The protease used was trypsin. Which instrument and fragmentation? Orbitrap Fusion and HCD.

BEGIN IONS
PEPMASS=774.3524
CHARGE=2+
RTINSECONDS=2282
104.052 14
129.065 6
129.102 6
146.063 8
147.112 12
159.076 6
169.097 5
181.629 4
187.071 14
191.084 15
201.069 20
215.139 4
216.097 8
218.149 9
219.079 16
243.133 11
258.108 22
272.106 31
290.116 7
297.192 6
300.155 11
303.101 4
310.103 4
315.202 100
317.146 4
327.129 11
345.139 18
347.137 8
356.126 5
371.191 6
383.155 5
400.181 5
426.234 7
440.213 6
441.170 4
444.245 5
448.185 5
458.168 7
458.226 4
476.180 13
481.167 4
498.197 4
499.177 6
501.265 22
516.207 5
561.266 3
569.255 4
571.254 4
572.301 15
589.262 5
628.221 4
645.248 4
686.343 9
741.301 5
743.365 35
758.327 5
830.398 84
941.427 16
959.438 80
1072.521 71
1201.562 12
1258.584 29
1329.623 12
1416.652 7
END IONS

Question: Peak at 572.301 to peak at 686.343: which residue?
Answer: Difference 114.042, in line with asparagine (N) (residue mass 114.043).

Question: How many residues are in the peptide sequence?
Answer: Residues: 16.

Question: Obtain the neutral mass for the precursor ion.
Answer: (m/z − 1.00728) × 2 = 1546.690 Da.

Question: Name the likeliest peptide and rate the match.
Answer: MSAGELESGNAGEPAK
Confidence in the match: high, 99%
Next best: -

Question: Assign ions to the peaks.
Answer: Imm-M (104.052); internal AG (129.065); y1-H2O (129.102); y1 (147.112); internal SA (159.076); internal PA (169.097); internal GE (187.071); a2 (191.084); b2-H2O (201.069); internal EL-CO (215.139); internal SAG (216.097); y2 (218.149); b2 (219.079); internal EL (243.133); internal AGE (258.108); b3-H2O (272.106); b3 (290.116); y3-H2O (297.192); internal GEL (300.155); y3 (315.202); internal SAGE (345.139); b4 (347.137); internal AGEL (371.191); y4-H2O (426.234); y4 (444.245); a5 (448.185); b5-H2O (458.168); b5 (476.180); y5 (501.265); a6 (561.266); b6-H2O (571.254); y6 (572.301); b6 (589.262); y7 (686.343); y8 (743.365); y9 (830.398); y10-H2O (941.427); y10 (959.438); y11 (1072.521); y12 (1201.562); y13 (1258.584); y14 (1329.623); y15 (1416.652)

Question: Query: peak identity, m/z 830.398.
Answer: m/z 830.398 is identified as y9, representing the last 9 residues (SGNAGEPAK), charge 1+.

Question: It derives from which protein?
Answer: Ribulose bisphosphate carboxylase/oxygenase activase, chloroplastic (RCA, P10896), residues 189 to 204; number of other genes with the same peptide: 1.

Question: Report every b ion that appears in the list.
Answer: b2, b3, b4, b5 and b6.